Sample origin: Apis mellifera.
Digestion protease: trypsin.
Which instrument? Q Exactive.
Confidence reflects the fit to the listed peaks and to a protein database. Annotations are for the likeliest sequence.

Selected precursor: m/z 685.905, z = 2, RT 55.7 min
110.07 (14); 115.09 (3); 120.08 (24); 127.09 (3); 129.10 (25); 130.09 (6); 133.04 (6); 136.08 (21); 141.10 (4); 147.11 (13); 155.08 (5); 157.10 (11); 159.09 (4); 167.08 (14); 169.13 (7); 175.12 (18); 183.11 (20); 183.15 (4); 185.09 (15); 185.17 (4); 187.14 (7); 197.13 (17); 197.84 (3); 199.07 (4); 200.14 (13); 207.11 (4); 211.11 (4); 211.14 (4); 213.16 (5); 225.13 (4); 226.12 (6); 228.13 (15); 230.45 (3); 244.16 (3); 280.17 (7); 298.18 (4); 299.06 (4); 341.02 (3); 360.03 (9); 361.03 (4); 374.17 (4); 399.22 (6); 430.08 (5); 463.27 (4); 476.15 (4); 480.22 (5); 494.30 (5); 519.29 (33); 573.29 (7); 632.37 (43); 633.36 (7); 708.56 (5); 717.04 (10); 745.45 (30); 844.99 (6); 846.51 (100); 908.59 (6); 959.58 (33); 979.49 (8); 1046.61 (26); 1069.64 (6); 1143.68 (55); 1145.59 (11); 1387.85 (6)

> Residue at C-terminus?
It is arginine (R).

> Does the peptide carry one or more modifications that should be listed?
Nope.

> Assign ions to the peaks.
int. PS-CO at 157.10, int. PS-H2O at 167.08, y1 at 175.12, int. PS at 185.09, a2 at 200.14, b2-NH3 at 211.11, b2 at 228.13, int. PSI-H2O at 280.17, int. PSI at 298.18, int. PSIT at 399.22, y5 at 519.29, y6 at 632.37, y7 at 745.45, y8 at 846.51, y9 at 959.58, y10 at 1046.61, y11 at 1143.68

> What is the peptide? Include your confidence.
1) LNPSITILGTSVR [99%]

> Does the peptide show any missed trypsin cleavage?
There are none.

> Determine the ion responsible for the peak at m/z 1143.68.
m/z 1143.68 is identified as y11, representing the last 11 residues (PSITILGTSVR), charge 1+.

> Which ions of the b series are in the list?
b2.